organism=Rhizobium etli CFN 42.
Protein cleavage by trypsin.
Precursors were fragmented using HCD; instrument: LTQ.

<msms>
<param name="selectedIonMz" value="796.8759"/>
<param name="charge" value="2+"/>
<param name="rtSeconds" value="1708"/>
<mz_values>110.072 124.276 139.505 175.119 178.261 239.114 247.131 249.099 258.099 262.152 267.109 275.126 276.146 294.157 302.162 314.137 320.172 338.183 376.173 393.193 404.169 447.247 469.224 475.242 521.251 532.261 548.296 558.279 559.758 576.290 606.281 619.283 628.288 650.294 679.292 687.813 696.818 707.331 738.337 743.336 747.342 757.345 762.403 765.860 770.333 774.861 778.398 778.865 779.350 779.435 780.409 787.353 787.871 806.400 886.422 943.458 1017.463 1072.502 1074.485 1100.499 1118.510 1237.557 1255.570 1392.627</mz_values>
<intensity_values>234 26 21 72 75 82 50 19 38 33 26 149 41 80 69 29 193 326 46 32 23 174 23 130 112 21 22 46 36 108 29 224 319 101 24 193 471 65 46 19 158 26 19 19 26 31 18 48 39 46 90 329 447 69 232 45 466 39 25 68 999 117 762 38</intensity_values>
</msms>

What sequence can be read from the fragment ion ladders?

The precursor sits at m/z 796.8759 with charge 2+, so the neutral mass is 1591.737 Da.

y series, read from the C-terminus, starting from water plus a proton (19.018):
y1 175.119: +156.101 = R
y2 262.152: +87.033 = S
y3 393.193: +131.041 = M
y4 521.251: +128.058 = Q
y5 650.294: +129.043 = E
y6 787.353: +137.059 = H
y7 886.422: +99.069 = V
y8 1017.463: +131.041 = M
y9 1118.510: +101.047 = T
y10 1255.570: +137.060 = H
y11 1392.627: +137.057 = H
MH+ - last y ion: 200.12 = a gap consistent with L/I + S, or T + V

b ions in order from the N-terminus, measured from a proton (1.007):
b? 338.183: +337.176 = an unresolved gap
b? 475.242: +137.059 = H
b? 576.290: +101.048 = T
b? 707.331: +131.041 = M
b? 806.400: +99.069 = V
b? 943.458: +137.058 = H
b? 1072.502: +129.044 = E

Putting the steps together: {200.12}HHTMVHEQMSR. This is not a full sequence.

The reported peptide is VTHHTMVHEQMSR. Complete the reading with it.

Gap 200.12 -> VT (200.116)
Calculated mass 1591.735 Da; observed 1591.737 Da.

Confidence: 0.99
Peak assignments:
1118.510,y9
1255.570,y10
696.818,y11^2
1017.463,y8
787.871,p-H2O^2
787.353,y6
338.183,b3
628.288,y10^2
110.072,immonium H
886.422,y7
619.283,y10-H2O^2
687.813,y11-H2O^2
320.172,b3-H2O
447.247,a4
747.342,y12^2
275.126,int HH
475.242,b4
1237.557,y10-H2O
521.251,y4
576.290,b5
650.294,y5
239.114,int TH
175.119,y1
806.400,b7
1100.499,y9-H2O
707.331,b6
247.131,int HH-CO
738.337,y12-H2O^2
558.279,b5-H2O
376.173,int THH
943.458,b8
1072.502,b9
1392.627,y11
559.758,y9^2
262.152,y2
393.193,y3
770.333,y6-NH3
267.109,int HE
469.224,int HTMV
548.296,a5
249.099,int HE-H2O